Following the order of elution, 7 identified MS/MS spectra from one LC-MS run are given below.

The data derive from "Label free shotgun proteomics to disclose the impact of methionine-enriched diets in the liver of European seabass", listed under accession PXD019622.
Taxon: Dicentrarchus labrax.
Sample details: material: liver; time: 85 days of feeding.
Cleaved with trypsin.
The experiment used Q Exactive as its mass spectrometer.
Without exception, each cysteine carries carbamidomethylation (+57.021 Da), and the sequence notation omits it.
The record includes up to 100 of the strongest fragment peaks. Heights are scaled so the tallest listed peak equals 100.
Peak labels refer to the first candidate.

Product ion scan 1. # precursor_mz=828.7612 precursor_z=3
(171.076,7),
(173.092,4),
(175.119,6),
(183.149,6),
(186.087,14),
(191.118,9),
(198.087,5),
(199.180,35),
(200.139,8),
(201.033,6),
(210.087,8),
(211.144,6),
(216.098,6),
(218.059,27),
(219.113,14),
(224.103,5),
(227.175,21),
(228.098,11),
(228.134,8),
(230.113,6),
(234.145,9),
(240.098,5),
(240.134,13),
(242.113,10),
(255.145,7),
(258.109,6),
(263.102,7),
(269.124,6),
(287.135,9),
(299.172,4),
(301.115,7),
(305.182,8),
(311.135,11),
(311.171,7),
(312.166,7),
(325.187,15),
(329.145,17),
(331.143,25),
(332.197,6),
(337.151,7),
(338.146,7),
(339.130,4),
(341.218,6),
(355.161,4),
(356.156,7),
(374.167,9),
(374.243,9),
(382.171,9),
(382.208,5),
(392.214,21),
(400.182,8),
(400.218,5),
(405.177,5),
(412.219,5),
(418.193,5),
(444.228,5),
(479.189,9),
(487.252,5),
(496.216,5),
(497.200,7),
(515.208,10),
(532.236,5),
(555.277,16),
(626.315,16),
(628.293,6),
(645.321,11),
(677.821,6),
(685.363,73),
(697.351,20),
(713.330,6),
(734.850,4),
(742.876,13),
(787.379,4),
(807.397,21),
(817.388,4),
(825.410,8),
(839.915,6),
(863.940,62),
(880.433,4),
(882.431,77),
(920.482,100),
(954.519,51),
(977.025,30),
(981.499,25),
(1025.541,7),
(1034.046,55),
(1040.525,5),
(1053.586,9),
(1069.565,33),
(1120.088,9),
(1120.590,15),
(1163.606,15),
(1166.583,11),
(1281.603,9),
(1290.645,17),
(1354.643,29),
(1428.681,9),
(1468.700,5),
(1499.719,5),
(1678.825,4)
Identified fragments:
175.119	y1 +R
954.519	y9
1053.586	y10 +V
685.363	y12(2+) +CR
742.876	y13(2+) +D
807.397	y14(2+) +E
863.940	y15(2+) +L
920.482	y16(2+) +I
977.025	y17(2+) +I
1034.046	y18(2+) +N
1069.565	y19(2+) +A
1120.088	y20(2+) +T
1163.606	y21(2+) +S
418.193	b5
532.236	b6 +N
645.321	b7 +I
255.145	y2-NH3
312.166	y3-NH3
1025.541	y18-NH3(2+)
228.098	b3-H2O
329.145	b4-H2O
400.182	b5-H2O
515.208	b6-NH3
628.293	b7-NH3
173.092	int TA
183.149	int PL-CO
186.087	int AN
199.180	int II-CO
200.139	int NI-CO
211.144	int PL
227.175	int II
228.134	int NI
269.124	int TAN-H2O
287.135	int TAN
299.172	int ANI
341.218	int NII
374.167	int STAN
382.208	int PLGN
400.218	int TANI
1120.590	y20(2+) 13C
First choice: ASSTANIILEDCRVPLGNMLGPR (99%)

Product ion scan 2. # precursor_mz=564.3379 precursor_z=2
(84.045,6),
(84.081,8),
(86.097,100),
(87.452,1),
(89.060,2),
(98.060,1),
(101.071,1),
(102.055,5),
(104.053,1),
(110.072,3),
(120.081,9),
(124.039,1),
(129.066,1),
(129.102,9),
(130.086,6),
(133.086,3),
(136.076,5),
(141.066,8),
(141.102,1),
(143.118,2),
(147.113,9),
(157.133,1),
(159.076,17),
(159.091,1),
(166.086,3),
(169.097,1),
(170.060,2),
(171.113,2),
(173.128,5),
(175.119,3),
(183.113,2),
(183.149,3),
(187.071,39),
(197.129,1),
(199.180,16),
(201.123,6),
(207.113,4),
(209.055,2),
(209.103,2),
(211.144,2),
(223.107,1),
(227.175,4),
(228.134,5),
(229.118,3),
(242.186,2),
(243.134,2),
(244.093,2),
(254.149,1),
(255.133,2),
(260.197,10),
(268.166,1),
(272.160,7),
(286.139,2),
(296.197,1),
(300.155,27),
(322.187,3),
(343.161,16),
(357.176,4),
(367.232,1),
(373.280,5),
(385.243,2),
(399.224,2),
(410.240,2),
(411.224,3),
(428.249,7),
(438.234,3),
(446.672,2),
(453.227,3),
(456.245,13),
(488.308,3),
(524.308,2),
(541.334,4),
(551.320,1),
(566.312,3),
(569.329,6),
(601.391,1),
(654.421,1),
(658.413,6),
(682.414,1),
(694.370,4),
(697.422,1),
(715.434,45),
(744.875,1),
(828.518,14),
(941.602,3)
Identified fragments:
147.113	y1 +K
260.197	y2 +L
373.280	y3 +I
488.308	y4 +D
601.391	y5 +L
658.413	y6 +G
715.434	y7 +G
828.518	y8 +I
941.602	y9 +L
187.071	b2 +GE
300.155	b3 +L
129.102	y1-H2O
130.086	y1-NH3
242.186	y2-H2O
697.422	y7-H2O
159.076	a2
272.160	a3
143.118	int IG-CO
171.113	int IG
199.180	int LI-CO
201.123	int LD-CO
227.175	int LI
228.134	int IGG
229.118	int LD
243.134	int EL
286.139	int GLD
343.161	int GGLD
399.224	int GLDI
84.045	immonium E-H2O
84.081	immonium K-NH3
86.097	immonium L/I
102.055	immonium E
First choice: GELIGGLDILK (99%)

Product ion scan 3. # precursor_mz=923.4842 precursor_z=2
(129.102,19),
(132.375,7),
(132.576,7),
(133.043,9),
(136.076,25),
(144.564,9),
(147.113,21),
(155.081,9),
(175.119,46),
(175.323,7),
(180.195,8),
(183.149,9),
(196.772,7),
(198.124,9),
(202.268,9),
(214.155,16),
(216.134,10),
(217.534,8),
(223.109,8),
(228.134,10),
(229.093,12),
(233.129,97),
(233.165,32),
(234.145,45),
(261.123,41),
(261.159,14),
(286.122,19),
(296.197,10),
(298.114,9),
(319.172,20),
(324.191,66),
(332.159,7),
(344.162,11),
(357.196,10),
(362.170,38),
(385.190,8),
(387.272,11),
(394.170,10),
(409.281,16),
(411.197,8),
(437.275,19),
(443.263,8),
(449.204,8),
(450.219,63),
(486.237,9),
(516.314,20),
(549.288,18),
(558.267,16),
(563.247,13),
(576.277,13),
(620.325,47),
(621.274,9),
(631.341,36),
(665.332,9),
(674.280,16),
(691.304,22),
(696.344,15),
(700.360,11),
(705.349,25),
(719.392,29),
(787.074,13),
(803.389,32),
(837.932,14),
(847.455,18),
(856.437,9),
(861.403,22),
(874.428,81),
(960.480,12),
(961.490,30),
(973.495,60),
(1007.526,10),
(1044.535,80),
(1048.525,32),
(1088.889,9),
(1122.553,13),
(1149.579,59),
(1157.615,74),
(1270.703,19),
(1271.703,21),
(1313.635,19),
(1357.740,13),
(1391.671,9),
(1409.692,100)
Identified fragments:
175.119	y1 +R
387.272	y3 +IV
516.314	y4 +E
631.341	y5 +D
803.389	y7 +GD
874.428	y8 +A
973.495	y9 +V
1044.535	y10 +A
1157.615	y11 +L
1270.703	y12 +I
1357.740	y13 +S
261.159	b2 +FL
576.277	b5 +NNS
357.196	b3-H2O
558.267	b5-H2O
1313.635	b13-NH3
233.165	a2
228.134	int VAG
1271.703	y12 13C
First choice: FLNNSILAVAGDDEIVR (90%)

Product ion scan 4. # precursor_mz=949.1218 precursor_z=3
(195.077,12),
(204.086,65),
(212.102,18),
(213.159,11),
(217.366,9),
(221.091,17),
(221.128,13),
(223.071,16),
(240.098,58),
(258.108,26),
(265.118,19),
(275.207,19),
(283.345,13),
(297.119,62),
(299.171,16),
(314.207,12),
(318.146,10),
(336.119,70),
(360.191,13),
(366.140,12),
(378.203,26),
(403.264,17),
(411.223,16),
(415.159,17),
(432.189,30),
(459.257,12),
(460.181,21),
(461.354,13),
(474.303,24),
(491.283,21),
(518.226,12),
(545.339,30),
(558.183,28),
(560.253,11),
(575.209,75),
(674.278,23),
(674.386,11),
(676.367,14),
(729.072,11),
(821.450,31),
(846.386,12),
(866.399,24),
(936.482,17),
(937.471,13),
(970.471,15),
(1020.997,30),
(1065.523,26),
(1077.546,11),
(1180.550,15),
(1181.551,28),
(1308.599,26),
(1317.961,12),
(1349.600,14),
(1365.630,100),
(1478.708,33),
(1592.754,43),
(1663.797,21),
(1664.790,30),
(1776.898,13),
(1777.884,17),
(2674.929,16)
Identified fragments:
275.207	y2 +KK
403.264	y3 +Q
474.303	y4 +A
545.339	y5 +A
674.386	y6 +E
821.450	y7 +F
411.223	y7(2+)
936.482	y8 +D
1065.523	y9 +E
1180.550	y10 +D
1308.599	y11 +Q
1365.630	y12 +G
1478.708	y13 +I
1592.754	y14 +N
1663.797	y15 +A
1776.898	y16 +L
970.471	y17(2+) +Y
1020.997	y18(2+) +T
1077.546	y19(2+) +I
258.108	b2 +EQ
240.098	b2-H2O
297.119	b3-H2O
460.181	b4-H2O
575.209	b5-H2O
674.278	b6-H2O
213.159	int VI
221.091	int GY
265.118	int TY
299.171	int LAN
314.207	int VIT
336.119	int GYD
360.191	int ITY-H2O
378.203	int ITY
491.283	int ITYL
1664.790	y15 13C
First choice: EQGYDVITYLANIGQDEDFEAAQKK (99%)

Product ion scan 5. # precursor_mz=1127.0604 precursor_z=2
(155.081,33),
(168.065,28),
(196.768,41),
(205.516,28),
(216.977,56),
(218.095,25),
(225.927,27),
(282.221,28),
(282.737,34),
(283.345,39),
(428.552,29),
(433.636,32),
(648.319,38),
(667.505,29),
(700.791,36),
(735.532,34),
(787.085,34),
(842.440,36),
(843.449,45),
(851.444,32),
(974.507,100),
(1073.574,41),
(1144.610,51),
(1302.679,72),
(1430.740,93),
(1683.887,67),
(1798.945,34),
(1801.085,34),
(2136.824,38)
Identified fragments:
648.319	y5
974.507	y8 +NVI
1073.574	y9 +V
1144.610	y10 +A
1302.679	y12 +SA
1430.740	y13 +Q
1683.887	y16 +PGV
842.440	y16(2+)
843.449	y7-NH3
155.081	int PG
First choice: LEDPDPGVQSAAVNVICELAR (90%)

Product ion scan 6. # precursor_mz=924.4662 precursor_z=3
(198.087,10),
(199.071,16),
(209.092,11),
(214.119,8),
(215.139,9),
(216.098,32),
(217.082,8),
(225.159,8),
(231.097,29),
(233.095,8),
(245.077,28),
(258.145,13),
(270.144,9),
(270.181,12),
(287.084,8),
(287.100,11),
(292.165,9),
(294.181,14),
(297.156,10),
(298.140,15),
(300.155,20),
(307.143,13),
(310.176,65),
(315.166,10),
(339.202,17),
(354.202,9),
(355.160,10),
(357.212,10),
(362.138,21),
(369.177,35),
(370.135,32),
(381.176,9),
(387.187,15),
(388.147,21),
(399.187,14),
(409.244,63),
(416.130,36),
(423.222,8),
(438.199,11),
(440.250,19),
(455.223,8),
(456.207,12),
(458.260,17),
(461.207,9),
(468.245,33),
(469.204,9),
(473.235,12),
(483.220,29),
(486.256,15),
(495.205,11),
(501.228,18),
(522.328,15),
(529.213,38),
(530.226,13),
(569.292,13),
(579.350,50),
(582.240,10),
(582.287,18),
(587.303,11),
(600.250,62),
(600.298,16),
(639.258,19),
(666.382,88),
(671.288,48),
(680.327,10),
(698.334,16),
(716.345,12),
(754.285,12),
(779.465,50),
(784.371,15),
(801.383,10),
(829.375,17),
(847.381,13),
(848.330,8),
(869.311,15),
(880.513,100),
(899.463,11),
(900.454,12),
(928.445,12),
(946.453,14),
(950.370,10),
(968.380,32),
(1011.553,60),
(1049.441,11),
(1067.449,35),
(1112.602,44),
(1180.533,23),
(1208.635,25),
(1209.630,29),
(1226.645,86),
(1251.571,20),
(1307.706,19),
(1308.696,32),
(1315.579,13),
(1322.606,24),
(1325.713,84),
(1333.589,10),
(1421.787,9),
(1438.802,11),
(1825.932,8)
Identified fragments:
310.176	y2 +YK
409.244	y3 +V
522.328	y4 +I
579.350	y5 +G
666.382	y6 +S
779.465	y7 +L
880.513	y8 +T
1011.553	y9 +M
1112.602	y10 +T
1226.645	y11 +N
1325.713	y12 +V
1438.802	y13 +I
1825.932	y17
300.155	b3 +GIE
387.187	b4 +S
486.256	b5 +V
587.303	b6 +T
716.345	b7 +E
847.381	b8 +M
946.453	b9 +V
1333.589	b13
292.165	y2-H2O
1208.635	y11-H2O
1307.706	y12-H2O
1308.696	y12-NH3
369.177	b4-H2O
468.245	b5-H2O
569.292	b6-H2O
698.334	b7-H2O
829.375	b8-H2O
928.445	b9-H2O
1315.579	b13-H2O
458.260	a5
198.087	int NT-H2O
199.071	int ES-H2O
214.119	int VN
215.139	int TI
216.098	int NT
217.082	int ES
231.097	int TE
233.095	int TM
258.145	int LSG
270.181	int GIV
287.100	int DGN
297.156	int VNT-H2O
315.166	int VNT
357.212	int SGIV
362.138	int TEM
388.147	int DGNT
461.207	int VTEM
1209.630	y11-H2O 13C
First choice: GIESVTEMVDGNTIVNTMTLSGIVYK (99%)

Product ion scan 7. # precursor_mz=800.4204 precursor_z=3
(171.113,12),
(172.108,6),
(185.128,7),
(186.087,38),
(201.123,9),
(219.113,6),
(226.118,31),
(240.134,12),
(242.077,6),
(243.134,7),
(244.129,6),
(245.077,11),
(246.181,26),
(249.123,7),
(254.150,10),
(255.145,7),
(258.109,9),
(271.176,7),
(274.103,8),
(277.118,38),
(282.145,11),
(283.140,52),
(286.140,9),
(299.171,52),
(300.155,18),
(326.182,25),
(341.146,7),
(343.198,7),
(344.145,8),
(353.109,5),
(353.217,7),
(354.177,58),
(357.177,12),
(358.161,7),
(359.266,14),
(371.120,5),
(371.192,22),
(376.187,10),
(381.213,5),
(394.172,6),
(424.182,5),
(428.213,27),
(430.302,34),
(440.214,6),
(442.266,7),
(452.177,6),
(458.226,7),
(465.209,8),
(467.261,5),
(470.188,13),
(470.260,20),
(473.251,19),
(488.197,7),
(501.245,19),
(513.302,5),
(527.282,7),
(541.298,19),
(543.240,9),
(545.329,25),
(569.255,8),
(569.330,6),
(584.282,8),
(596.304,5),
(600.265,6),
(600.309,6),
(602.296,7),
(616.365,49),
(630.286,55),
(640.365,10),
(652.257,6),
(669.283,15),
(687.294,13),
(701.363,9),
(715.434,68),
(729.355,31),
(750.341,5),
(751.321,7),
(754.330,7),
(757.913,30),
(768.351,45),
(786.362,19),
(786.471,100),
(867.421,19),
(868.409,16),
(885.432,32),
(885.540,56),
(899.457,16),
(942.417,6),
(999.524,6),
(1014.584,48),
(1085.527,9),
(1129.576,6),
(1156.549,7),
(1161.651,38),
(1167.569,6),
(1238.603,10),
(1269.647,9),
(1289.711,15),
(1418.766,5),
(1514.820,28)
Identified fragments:
246.181	y2 +VK
359.266	y3 +L
430.302	y4 +A
545.329	y5 +D
616.365	y6 +A
715.434	y7 +V
786.471	y8 +A
885.540	y9 +V
1014.584	y10 +E
1161.651	y11 +F
1289.711	y13 +GA
1514.820	y16 +PGA
757.913	y16(2+)
186.087	b2 +NA
299.171	b3 +I
428.213	b4 +E
543.240	b5 +D
600.265	b6 +G
687.294	b7 +S
786.362	b8 +V
885.432	b9 +V
1167.569	b13
1238.603	b14 +A
282.145	b3-NH3
669.283	b7-H2O
768.351	b8-H2O
867.421	b9-H2O
868.409	b9-NH3
271.176	a3
171.113	int VA
185.128	int AI
219.113	int AF
226.118	int PGA
243.134	int IE
244.129	int GSV
245.077	int ED
249.123	int FE-CO
254.150	int VPG
258.109	int ADA
277.118	int FE
283.140	int PGAG
286.140	int VAD
300.155	int EVA
343.198	int GSVV
353.217	int VVPG
354.177	int PGAGA
357.177	int AVAD
358.161	int IED
371.192	int ADAL
376.187	int FEV
501.245	int PGAGAF
First choice: NAIEDGSVVPGAGAFEVAVADALVK (99%)